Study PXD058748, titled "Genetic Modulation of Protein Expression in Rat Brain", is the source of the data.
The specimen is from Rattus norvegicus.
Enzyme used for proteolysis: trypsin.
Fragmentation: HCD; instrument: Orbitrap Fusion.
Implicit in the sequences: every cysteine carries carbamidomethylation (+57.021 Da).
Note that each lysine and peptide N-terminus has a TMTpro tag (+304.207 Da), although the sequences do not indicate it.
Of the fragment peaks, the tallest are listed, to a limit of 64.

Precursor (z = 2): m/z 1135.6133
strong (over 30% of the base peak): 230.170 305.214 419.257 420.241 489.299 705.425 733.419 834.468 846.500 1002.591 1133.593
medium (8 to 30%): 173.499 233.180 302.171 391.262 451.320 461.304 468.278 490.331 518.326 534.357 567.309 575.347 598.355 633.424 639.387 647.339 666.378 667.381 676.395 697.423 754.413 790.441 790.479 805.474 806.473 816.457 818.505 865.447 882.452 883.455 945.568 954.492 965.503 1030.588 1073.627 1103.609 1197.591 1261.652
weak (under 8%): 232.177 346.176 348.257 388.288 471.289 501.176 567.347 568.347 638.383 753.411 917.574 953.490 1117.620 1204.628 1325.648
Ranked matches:
1. NVGTGLVGAPACGDVM[+15.9949]K - 0.99
Elemental formula: C84[13C]14H166N22[15N]4O30S2; Monoisotopic mass: 2269.2056 Da; Mass error: +2.9 ppm; Share of listed intensity explained: 49%; Bonds covered: 12 of 16; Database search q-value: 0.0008; Precursor neutral mass: 2269.212 Da; Stretches of unproven order: P10-D14
Peak identities:
  451.320 y1
  598.355 y2
  697.423 y3
  1197.591 y8
  1325.648 y10
  419.257 b1
  518.326 b2
  575.347 b3
  676.395 b4
  733.419 b5
  846.500 b6
  945.568 b7
  1002.591 b8
  1073.627 b9
  534.357 y2-CH4SO
  633.424 y3-CH4SO
  805.474 y5-CH4SO
  965.503 y6-CH4SO
  1133.593 y8-CH4SO
  1204.628 y9-CH4SO
  1261.652 y10-CH4SO
  391.262 a1
  490.331 a2
  705.425 a5
  818.505 a6
  917.574 a7
  1103.609 parent-CH4SO++
  501.176 internal PACGD
  305.214 whole tag